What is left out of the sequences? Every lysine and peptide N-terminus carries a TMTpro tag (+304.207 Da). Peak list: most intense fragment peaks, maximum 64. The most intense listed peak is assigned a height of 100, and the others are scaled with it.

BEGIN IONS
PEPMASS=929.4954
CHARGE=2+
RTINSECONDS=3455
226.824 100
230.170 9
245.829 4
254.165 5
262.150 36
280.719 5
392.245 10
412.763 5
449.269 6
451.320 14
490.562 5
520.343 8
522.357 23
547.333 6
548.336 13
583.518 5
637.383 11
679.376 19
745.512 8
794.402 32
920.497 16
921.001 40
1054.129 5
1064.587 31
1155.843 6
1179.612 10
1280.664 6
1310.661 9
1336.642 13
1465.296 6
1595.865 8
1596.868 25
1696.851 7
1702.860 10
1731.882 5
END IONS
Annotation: y1 +K = 451.320; y2 +A = 522.357; y3 +D = 637.383; y8 = 1064.587; y9 +D = 1179.612; y10 +M = 1310.661; b1 +S = 392.245; b2 +G = 449.269; b3 +V = 548.336; b4 +M = 679.376; b5 +D = 794.402; b11 = 1336.642; a3 = 520.343; precursor-18(2+) = 920.497
Possible sequences:
1) SGVMDGAALDDAK | 0.99
Modified residues: only the fixed ones; Calculated mass: 1856.9799 Da; Mass error: -2.0 ppm; Share of listed intensity explained: 41%; Bond coverage: 8 of 12; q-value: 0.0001; Protein: Large ribosomal subunit protein uL10 (rplJ, Q6MJ05); Species: Bdellovibrio bacteriovorus; Precursor neutral mass: 1856.976 Da; Residues the ladder does not order: G6-D10

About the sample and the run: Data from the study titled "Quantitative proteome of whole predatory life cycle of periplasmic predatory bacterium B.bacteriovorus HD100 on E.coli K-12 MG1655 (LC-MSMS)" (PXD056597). Taxonomy: Bdellovibrio bacteriovorus HD100. The enzyme used for digestion was trypsin. Measured on Orbitrap Fusion Lumos.